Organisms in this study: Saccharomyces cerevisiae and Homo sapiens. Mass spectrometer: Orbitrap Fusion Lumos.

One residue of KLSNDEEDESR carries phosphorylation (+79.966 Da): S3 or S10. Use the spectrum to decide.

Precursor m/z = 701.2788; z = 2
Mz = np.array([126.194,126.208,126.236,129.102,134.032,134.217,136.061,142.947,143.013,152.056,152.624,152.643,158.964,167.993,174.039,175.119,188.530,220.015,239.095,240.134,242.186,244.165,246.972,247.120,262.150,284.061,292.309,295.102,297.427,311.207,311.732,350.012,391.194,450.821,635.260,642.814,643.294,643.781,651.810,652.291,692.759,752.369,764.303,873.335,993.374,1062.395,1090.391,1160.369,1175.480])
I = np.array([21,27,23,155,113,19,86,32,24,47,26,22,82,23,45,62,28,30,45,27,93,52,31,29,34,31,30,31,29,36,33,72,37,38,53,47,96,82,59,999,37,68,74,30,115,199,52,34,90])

What is seen for y5 at 635.260, y6 at 764.303 and y8 at 993.374 fits S3 and does not fit S10. KLS[+79.9663]NDEEDESR, with S3 as the site.

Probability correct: 99%
Fragment assignments:
parent-H3PO4++: 652.291
y9-H3PO4: 1062.395
y8: 993.374
b2: 242.186
y10-H3PO4: 1175.480
y6: 764.303
y1: 175.119
y5: 635.260
y3: 391.194
parent-NH3++: 692.759
b3-H3PO4: 311.207
y9: 1160.369
y2: 262.150